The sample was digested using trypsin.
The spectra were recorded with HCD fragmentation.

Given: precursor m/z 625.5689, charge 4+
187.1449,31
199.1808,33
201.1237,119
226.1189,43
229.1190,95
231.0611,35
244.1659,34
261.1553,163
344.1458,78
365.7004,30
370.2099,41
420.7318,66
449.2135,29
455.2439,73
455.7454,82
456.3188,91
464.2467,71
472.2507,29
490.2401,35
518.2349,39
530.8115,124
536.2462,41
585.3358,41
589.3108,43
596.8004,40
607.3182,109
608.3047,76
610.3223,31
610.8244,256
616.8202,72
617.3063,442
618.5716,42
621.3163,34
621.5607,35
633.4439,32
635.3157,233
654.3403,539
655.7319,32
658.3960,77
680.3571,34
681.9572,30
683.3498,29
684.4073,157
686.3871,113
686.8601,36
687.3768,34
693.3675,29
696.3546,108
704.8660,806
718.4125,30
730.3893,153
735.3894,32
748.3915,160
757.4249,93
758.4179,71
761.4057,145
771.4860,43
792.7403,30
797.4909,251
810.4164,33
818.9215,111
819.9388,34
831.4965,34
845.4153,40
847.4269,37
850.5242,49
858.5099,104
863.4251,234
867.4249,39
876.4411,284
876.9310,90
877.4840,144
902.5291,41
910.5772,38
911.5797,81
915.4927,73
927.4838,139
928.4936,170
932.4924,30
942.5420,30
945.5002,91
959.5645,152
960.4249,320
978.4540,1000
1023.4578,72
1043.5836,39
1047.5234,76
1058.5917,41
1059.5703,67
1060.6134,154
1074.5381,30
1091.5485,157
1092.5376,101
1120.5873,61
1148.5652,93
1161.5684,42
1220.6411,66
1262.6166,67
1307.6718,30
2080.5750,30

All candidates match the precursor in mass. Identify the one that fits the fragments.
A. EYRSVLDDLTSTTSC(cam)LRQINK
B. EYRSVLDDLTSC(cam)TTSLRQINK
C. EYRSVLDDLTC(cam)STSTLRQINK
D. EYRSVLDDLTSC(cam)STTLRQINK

EYRSVLDDLTSC(cam)TTSLRQINK, candidate B. Ion matches (b and y): 19 for A, 23 for B, 20 for C and 21 for D.

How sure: near certain
Labelled peaks:
- 261.1553: y2
- 658.3960: y5
- 771.4860: y6
- 858.5099: y7
- 959.5645: y8
- 1060.6134: y9
- 530.8115: y9(2+)
- 1220.6411: y10
- 610.8244: y10(2+)
- 1307.6718: y11
- 654.3403: y11(2+)
- 704.8660: y12(2+)
- 761.4057: y13(2+)
- 818.9215: y14(2+)
- 876.4411: y15(2+)
- 449.2135: b3
- 536.2462: b4
- 635.3157: b5
- 748.3915: b6
- 863.4251: b7
- 978.4540: b8
- 1091.5485: b9
- 596.8004: b10(2+)
- 942.5420: y8-NH3
- 1043.5836: y9-NH3
- 696.3546: y12-NH3(2+)
- 810.4164: y14-NH3(2+)
- 867.4249: y15-H2O(2+)
- 518.2349: b4-H2O
- 617.3063: b5-H2O
- 730.3893: b6-H2O
- 365.7004: b6-H2O(2+)
- 845.4153: b7-H2O
- 607.3182: a5
- 621.3163: prec-NH3(4+)
- 201.1237: internal SL
- 229.1190: internal LD
- 231.0611: internal DD
- 344.1458: internal LDD